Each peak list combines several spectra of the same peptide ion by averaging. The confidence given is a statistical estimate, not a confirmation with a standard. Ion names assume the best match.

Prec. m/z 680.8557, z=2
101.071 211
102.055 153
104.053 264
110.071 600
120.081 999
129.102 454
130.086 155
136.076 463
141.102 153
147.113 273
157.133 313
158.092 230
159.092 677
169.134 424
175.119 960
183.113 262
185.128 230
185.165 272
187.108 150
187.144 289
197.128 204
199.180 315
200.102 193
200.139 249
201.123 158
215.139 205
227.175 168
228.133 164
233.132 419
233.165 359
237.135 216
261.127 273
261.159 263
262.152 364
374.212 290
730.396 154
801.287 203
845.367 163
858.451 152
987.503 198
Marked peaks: {"101.071": "imm(Q)", "102.055": "imm(E)", "104.053": "imm(M)", "158.092": "y1-NH3", "159.092": "imm(W)", "175.119": "y1", "197.128": "b2-CH4SO", "200.102": "int(AGA)", "233.132": "a2", "261.127": "b2", "374.212": "b3", "730.396": "y7", "858.451": "y8", "987.503": "b8"}
Best candidate: M[+15.9949]LLEQGWLAGAR
Est. probability: 0.99
Mods: oxidation on M1
Calculated monoisotopic mass: 1359.6969 Da
Cleavages seen: 6 of 11
Stretches of unproven order: M1-L2, G6-L8, A9-A11

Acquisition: The sample was sourced from Escherichia coli. The fragments were produced by HCD.